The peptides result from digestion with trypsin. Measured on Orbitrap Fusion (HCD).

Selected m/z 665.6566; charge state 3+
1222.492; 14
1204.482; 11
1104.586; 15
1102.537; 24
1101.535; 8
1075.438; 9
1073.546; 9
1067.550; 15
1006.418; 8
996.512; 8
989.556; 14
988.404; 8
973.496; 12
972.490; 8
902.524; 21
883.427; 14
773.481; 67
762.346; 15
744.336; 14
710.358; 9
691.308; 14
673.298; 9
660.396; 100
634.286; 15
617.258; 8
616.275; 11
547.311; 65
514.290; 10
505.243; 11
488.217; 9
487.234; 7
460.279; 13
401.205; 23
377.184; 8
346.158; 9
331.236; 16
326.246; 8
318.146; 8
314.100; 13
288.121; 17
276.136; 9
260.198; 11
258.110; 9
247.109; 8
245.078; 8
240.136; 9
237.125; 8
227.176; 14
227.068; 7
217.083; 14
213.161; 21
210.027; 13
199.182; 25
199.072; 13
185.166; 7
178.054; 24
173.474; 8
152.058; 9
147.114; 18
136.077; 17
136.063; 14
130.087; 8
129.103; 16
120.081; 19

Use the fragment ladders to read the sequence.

Since the precursor at m/z 665.6566 has charge 3+, its neutral mass is 1993.948 Da.

y series | from C-terminus | start H2O + H+ (19.018):
y1 147.114: +128.096 = K
y2 260.198: +113.084 = L/I
y3 331.236: +71.038 = A
y4 460.279: +129.043 = E
y5 547.311: +87.032 = S
y6 660.396: +113.085 = L/I
y7 773.481: +113.085 = L/I
y8 902.524: +129.043 = E
y9 989.556: +87.032 = S
y10 1104.586: +115.030 = D
Last y -> MH+ (whole peptide): 890.37 = a gap (residues unknown)

b ladder from the N-terminus, baseline proton = 1.007:
b? 377.184: +376.177 = a gap (residues unknown)
b? 505.243: +128.059 = Q
b? 634.286: +129.043 = E
b? 691.308: +57.022 = G
b? 762.346: +71.038 = A
b? 1006.418: +244.072 = possibly D + E, or M(+15.99) + P (order not shown)
b? 1222.492: +216.074 = possibly D + T, or E + S (order not shown)

Given the precursor mass, the b ion at 762.346 and the y ion at 1104.586 break bonds that are 129.03 apart: E

Sequence with mass gaps: [376.177]QEGAEDSELLSEALK. L stands for leucine or isoleucine, which have the same mass.

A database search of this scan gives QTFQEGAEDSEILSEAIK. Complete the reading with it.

376.177 = QTF (calculated 376.175)
The whole peptide comes to 1993.948 Da, against 1993.948 measured.

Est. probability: 0.99
Ion assignments: 147.11 -> y1, 260.20 -> y2, 331.24 -> y3, 460.28 -> y4, 547.31 -> y5, 660.40 -> y6, 773.48 -> y7, 902.52 -> y8, 989.56 -> y9, 1104.59 -> y10, 883.43 -> y16++, 377.18 -> b3, 505.24 -> b4, 634.29 -> b5, 691.31 -> b6, 762.35 -> b7, 1006.42 -> b9, 1222.49 -> b11, 129.10 -> y1-H2O, 130.09 -> y1-NH3, 487.23 -> b4-H2O, 488.22 -> b4-NH3, 616.28 -> b5-H2O, 617.26 -> b5-NH3, 673.30 -> b6-H2O, 744.34 -> b7-H2O, 988.40 -> b9-H2O, 1075.44 -> b10-H2O, 1204.48 -> b11-H2O, 199.07 -> internal-SE-H2O, 199.18 -> internal-IL-CO, 217.08 -> internal-SE, 227.07 -> internal-ED-H2O, 227.18 -> internal-IL, 245.08 -> internal-ED, 258.11 -> internal-QE, 276.14 -> internal-FQ, 288.12 -> internal-SEA, 401.21 -> internal-LSEA, 120.08 -> imm. F